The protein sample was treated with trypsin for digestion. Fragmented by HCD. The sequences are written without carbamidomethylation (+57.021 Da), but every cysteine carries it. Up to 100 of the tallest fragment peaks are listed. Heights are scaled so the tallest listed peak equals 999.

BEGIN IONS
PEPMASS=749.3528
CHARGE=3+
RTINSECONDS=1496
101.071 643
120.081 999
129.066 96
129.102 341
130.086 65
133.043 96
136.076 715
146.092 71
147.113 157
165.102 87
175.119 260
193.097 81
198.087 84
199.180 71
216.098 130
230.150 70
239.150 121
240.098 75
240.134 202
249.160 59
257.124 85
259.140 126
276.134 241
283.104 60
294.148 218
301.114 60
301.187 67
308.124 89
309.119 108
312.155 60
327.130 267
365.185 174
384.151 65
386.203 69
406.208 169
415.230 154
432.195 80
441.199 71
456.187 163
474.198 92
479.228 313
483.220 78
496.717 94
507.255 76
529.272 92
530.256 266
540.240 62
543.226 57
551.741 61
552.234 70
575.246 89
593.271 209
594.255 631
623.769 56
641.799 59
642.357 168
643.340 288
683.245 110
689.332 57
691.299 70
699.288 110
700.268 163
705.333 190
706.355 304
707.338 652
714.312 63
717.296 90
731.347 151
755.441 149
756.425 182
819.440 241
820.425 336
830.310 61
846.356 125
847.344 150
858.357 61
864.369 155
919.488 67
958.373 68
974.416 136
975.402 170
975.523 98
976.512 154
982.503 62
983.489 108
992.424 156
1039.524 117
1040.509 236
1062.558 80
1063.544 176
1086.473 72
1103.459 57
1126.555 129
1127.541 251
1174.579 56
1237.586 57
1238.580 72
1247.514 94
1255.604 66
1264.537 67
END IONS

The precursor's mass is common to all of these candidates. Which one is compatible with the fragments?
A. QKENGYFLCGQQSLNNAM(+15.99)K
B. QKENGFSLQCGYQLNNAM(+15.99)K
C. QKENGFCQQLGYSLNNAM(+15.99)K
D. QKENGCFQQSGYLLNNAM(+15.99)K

D. Matching b and y ions: 7 for A, 7 for B, 11 for C and 16 for D.

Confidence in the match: secure, 99%
Fragment annotation: 101.07 [a1], 120.08 [b2-H2O++], 129.10 [y1-H2O], 130.09 [y1-NH3], 133.04 [C(cam) immonium], 136.08 [Y immonium], 147.11 [y1], 198.09 [int QS-H2O], 216.10 [int QS], 230.15 [y2-CH4SO], 239.15 [b2-H2O], 240.13 [b2-NH3], 257.12 [int QQ], 276.13 [int FQ], 283.10 [int ENG-H2O], 294.15 [y2], 301.11 [int ENG], 301.19 [y3-CH4SO], 308.12 [int SGY], 365.19 [y3], 386.20 [b3], 415.23 [y4-CH4SO], 479.23 [y4], 483.22 [b4-NH3], 496.72 [b8++], 529.27 [y5-CH4SO], 540.24 [b5-NH3], 551.74 [b9-H2O++], 552.23 [b9-NH3++], 593.27 [y5], 623.77 [b11-H2O++], 642.36 [y6-CH4SO], 689.33 [y6-NH3], 699.29 [b6-H2O], 700.27 [b6-NH3], 706.36 [y6], 717.30 [b6], 755.44 [y7-CH4SO], 819.44 [y7], 846.36 [b7-H2O], 847.34 [b7-NH3], 864.37 [b7], 974.42 [b8-H2O], 975.40 [b8-NH3], 975.52 [y9-CH4SO], 982.50 [y8], 992.42 [b8], 1039.52 [y9], 1062.56 [y10-CH4SO], 1103.46 [b9-NH3], 1126.56 [y10], 1237.59 [y11-NH3], 1238.58 [y11-NH3 13C], 1247.51 [b11-NH3], 1264.54 [b11]